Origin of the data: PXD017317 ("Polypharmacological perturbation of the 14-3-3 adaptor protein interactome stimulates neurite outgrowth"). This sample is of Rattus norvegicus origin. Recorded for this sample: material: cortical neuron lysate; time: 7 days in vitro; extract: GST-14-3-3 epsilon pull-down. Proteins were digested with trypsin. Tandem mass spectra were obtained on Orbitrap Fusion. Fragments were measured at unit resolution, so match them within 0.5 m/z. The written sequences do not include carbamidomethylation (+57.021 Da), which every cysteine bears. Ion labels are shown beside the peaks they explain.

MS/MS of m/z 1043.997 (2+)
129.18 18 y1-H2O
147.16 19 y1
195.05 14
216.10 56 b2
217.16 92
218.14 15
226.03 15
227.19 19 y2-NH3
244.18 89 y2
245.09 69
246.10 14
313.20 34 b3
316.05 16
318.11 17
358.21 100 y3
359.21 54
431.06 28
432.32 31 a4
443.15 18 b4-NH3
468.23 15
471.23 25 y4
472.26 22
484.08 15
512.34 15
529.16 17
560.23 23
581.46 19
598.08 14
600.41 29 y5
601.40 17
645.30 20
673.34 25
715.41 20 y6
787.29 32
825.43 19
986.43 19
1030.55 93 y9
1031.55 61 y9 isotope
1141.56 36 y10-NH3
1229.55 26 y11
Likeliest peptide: TNPFLNGNAQPSMDELNPK [firm, 99%]
Modified residues: none; Monoisotopic mass: 2085.9790 Da; Bonds covered: 10 of 18; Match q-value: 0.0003; Species: Rattus norvegicus; Observed mass: 2085.979 Da; Residues the ladder does not order: T1-N2, F4-N8, A9-Q10, P11-M13